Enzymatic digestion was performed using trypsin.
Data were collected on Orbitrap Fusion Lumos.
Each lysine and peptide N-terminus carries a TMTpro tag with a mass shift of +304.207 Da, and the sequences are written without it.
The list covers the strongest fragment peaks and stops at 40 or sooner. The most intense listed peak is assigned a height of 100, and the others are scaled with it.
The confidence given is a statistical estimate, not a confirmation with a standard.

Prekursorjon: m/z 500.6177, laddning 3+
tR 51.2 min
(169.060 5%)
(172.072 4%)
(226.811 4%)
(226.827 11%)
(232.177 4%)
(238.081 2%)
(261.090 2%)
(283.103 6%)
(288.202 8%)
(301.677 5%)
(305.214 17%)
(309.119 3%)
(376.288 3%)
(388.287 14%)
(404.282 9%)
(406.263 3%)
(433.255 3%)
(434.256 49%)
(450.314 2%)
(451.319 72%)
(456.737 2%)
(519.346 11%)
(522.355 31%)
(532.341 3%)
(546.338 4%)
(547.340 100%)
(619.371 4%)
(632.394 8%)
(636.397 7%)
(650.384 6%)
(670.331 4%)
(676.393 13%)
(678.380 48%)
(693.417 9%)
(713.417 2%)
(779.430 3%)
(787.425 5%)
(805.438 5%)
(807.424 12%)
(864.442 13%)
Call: ELMEGNAK
Estimated probability: 0.99
Alternatives: none found
Modified residues: only the fixed ones
Chemical formula: C52[13C]14H112N12[15N]4O20S
Monoisotopic mass: 1498.8311 Da
Precursor mass error: +0.1 ppm
Intensity explained: 79%
Bond coverage: 7 of 7
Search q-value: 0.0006
Peak annotations: 172.072 is internal-GN, 261.090 is internal-ME, 305.214 is whole tag, 406.263 is a1, 434.256 is b1, 451.319 is y1, 519.346 is a2, 522.355 is y2, 547.340 is b2, 619.371 is y3-NH3, 636.397 is y3, 650.384 is a3, 676.393 is y4-NH3, 678.380 is b3, 693.417 is y4, 779.430 is a4, 805.438 is y5-NH3, 807.424 is b4, 864.442 is b5